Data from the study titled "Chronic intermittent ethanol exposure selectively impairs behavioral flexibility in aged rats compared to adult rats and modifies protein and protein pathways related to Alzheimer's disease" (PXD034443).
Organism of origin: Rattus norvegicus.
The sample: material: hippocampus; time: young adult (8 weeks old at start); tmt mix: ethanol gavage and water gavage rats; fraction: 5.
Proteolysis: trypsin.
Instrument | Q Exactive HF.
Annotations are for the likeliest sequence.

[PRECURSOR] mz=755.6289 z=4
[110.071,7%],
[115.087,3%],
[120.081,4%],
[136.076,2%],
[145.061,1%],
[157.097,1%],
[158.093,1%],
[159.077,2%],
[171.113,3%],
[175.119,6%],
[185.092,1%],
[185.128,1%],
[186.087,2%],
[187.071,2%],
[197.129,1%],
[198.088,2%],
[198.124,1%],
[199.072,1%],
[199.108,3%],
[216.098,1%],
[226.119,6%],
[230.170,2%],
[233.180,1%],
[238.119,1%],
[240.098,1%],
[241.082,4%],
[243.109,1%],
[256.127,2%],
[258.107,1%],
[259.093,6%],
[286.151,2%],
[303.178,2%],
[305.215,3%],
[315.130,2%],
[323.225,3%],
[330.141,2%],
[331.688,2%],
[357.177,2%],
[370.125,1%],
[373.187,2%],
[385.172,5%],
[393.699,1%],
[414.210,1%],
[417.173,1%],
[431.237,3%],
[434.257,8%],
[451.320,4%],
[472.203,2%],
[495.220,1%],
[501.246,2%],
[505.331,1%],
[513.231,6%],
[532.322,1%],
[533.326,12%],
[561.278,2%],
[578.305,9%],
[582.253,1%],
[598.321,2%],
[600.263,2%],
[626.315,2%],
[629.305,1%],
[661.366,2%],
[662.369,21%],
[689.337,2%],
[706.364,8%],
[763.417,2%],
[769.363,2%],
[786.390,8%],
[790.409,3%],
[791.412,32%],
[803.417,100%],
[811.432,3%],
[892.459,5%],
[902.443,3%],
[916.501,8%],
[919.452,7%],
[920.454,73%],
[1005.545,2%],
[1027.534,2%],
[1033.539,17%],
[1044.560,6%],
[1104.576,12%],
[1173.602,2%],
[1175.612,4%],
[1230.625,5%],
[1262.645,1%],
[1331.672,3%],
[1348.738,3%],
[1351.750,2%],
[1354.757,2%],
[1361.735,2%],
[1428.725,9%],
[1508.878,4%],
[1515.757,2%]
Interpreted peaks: y1 +R (175.119); y2 +Q (303.178); y3 +Q (431.237); y4 +F (578.305); y5 +Q (706.364); y6 +P (803.417); y7 +I (916.501); y8 +Q (1044.560); y9 +E (1173.602); y10 +G (1230.625); y11 +T (1331.672); y12 +P (1428.725); y13 +S (1515.757); b1 +[+304.2071]-E (434.257); b2 +V (533.326); b3 +E (662.369); b4 +E (791.412); b5 +E (920.454); b6 +L (1033.539); b7 +A (1104.576); b8 +A (1175.612); b9 +S (1262.645); y1-NH3 (158.093); y2-NH3 (286.151); y3-NH3 (414.210); y4-NH3 (561.278); y5-NH3 (689.337); y6-NH3 (786.390); y6-NH3++ (393.699); y8-NH3 (1027.534); b5-H2O (902.443); a2 (505.331); a4 (763.417); a5 (892.459); a6 (1005.545); internal-SG (145.061); internal-SP-CO (157.097); internal-AS (159.077); internal-PT-CO (171.113); internal-SP (185.092); internal-LA (185.128); internal-GQ (186.087); internal-GE (187.071); internal-QS-H2O (198.088); internal-PQ-CO (198.124); internal-PT (199.108); internal-QS (216.098); internal-PQ (226.119); internal-EQ-H2O (240.098); internal-EE-H2O (241.082); internal-GGQ (243.109); internal-EQ (258.107); internal-EE (259.093); internal-GEQ (315.130); internal-SGGQ (330.141); internal-PQF (373.187); internal-PTGE (385.172); internal-PQFQ (501.246); internal-PTGEQ (513.231); internal-PTGEQI (626.315); internal-PQFQQ (629.305); imm F (120.081); tag ion (305.215)
Ranking:
- [+304.2071]-EVEEELAASGGQSPTGEQIPQFQQR, secure, 99%
Elemental formula: C122[13C]7H204N34[15N]2O47
Calculated mass: 3018.4855 Da
Cleavages seen: 22 of 24
Residues whose order the peaks leave open: G10-Q12